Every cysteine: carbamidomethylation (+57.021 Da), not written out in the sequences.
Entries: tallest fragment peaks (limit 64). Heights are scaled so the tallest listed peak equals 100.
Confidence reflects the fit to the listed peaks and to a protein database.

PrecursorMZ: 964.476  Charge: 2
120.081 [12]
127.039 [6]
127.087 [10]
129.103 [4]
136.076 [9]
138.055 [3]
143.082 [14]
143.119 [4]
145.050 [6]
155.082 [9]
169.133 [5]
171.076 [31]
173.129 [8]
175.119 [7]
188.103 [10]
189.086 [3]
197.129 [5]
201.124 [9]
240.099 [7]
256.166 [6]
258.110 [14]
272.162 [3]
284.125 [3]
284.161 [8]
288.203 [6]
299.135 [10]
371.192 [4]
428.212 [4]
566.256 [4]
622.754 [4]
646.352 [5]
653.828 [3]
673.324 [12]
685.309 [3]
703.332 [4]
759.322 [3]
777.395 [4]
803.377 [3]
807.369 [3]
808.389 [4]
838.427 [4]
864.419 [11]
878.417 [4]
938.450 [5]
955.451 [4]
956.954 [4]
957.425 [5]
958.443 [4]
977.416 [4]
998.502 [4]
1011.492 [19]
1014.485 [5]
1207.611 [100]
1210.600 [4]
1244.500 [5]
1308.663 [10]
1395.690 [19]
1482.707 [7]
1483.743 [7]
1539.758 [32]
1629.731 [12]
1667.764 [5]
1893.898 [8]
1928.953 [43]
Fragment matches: 175.119 = y1+, 646.352 = y6+, 777.395 = y7+, 864.419 = y8+, 1011.492 = y9+, 1207.611 = y11+, 1308.663 = y12+, 1395.690 = y13+, 1482.707 = y14+, 1539.758 = y15+, 189.086 = b2+, 171.076 = b2-H2O+, 258.110 = b3-H2O+, 371.192 = b4-H2O+, 428.212 = b5-H2O+, 703.332 = b8-H2O+, 169.133 = internal-PV-CO, 173.129 = internal-SL-CO, 197.129 = internal-PV, 201.124 = internal-SL, 120.081 = imm F
Sequences that fit:
- STSLGSSTPVFSMSSPISR: confident
PTMs: none
Chemical formula: C81H134N22O30S
Backbone bonds with an ion: 11 of 18
Observed mass: 1926.937 Da

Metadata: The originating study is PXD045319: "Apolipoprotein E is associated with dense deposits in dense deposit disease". Derived from Homo sapiens. Sample details: material: laser-microdissected glomeruli (FFPE kidney biopsy). Digest: trypsin.